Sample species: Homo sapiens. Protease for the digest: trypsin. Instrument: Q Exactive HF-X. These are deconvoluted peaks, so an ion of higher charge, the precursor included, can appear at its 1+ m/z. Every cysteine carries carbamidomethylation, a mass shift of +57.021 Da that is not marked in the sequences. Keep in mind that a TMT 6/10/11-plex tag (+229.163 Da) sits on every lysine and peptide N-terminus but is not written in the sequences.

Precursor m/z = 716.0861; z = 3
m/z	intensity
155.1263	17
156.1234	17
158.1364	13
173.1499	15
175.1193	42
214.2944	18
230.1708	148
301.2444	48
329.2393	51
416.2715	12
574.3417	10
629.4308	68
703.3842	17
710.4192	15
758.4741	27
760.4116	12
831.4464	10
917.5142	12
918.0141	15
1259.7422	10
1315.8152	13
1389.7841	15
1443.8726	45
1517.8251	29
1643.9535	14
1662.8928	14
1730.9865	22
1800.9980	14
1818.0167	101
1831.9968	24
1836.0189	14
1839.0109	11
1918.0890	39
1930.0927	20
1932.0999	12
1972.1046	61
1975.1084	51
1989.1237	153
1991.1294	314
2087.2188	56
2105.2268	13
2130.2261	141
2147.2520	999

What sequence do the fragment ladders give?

The neutral mass calculated from the precursor m/z 716.0861 and charge 3+ is 2145.236 Da.

y series read C-terminus first; origin at water plus a proton (19.018):
y1 175.1193: +156.1015 = R
y3 629.4308: +454.3115 = a gap, perhaps K(+229.16) + P
y4 758.4741: +129.0433 = E
y 1315.8152: +557.3411 = an unassigned stretch
y 1443.8726: +128.0574 = a gap, perhaps Q, or A + G
y 1643.9535: +200.0809 = a gap, perhaps A + E
y 1730.9865: +87.0330 = S
y 1818.0167: +87.0302 = S
How far from the last y ion to MH+? 328.23 = V with the terminal +229.16

Series: b; read from: N-terminus; start: a proton (1.007):
b1 329.2393: +328.2320 = V with the terminal +229.16
b2 416.2715: +87.0322 = S
b4 574.3417: +158.0702 = a gap, perhaps A + S, or G + T
b5 703.3842: +129.0425 = E
b6 760.4116: +57.0274 = G
b7 831.4464: +71.0348 = A
b9 1259.7422: +428.2958 = a gap, perhaps A + K(+229.16)
b11 1517.8251: +258.0829 = tentatively E + E
MH+ less water exceeds the last b ion by 610.41, corresponding to an unassigned stretch

b 574.3417 plus y 1643.9535 differs from the neutral mass plus two protons by 71.04 = A
b 1259.7422 plus y 758.4741 differs from the neutral mass plus two protons by 129.03 = E

What the steps support is VSSAEGA{428.2958}EE{454.3115}R; they leave the rest open.

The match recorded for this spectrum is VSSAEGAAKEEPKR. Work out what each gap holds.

AK(tmt) accounts for the 428.2958 gap (calc. 428.295).
PK(tmt) accounts for the 454.3115 gap (calc. 454.311).
The peptide's calculated mass is 2145.236 Da.

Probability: 99%
Fragment matches:
175.12 → y1
230.17 → whole tag
301.24 → a1
329.24 → b1
416.27 → b2
574.34 → b4
629.43 → y3
703.38 → b5
710.42 → prec-NH3^3
758.47 → y4
760.41 → b6
831.45 → b7
1259.74 → b9
1315.82 → y7
1443.87 → y9
1517.83 → b11
1643.95 → y11
1730.99 → y12
1801.00 → y13-NH3
1818.02 → y13